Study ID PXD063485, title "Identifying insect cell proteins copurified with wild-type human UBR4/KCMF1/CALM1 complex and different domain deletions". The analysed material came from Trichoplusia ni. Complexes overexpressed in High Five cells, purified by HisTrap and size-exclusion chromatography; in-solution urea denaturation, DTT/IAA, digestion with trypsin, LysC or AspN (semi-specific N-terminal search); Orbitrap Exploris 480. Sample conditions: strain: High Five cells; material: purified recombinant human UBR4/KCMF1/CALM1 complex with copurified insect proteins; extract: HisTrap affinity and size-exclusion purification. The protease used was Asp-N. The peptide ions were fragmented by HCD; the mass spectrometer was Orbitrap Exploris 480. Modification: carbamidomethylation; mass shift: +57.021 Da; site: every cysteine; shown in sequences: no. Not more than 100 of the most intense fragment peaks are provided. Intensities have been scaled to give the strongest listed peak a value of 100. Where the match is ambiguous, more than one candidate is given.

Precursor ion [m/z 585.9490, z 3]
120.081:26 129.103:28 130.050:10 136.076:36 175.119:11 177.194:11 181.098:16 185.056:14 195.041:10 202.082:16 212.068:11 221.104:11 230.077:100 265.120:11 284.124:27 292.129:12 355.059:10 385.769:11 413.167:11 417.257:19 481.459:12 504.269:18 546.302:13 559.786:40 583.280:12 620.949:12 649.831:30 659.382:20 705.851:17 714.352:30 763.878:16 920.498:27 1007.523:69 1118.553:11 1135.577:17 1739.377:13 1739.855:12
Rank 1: DNVEYQSGGFLEKNR (confidence 0.99)
Calculated mass: 1754.8224 Da
Error: +1.6 ppm
Matched intensity: 68%
Bonds covered: 10 of 14
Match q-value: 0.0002
Protein match: Unconventional myosin-Va isoform X1 (LOC113499869, A0A7E5W6V9)
Organism: Trichoplusia ni
Measured neutral mass: 1754.825 Da
Residues the ladder does not order: D1-N2, G8-F10, K13-N14
Matched peaks: 175.119 = y1+, 417.257 = y3+, 546.302 = y4+, 659.382 = y5+, 920.498 = y8+, 1007.523 = y9+, 504.269 = y9++, 1135.577 = y10+, 649.831 = y11++, 714.352 = y12++, 763.878 = y13++, 230.077 = b2+, 1118.553 = y10-NH3+, 559.786 = y10-NH3++, 212.068 = b2-H2O+, 202.082 = a2+, 292.129 = internal-YQ, 120.081 = imm. F, 136.076 = imm. Y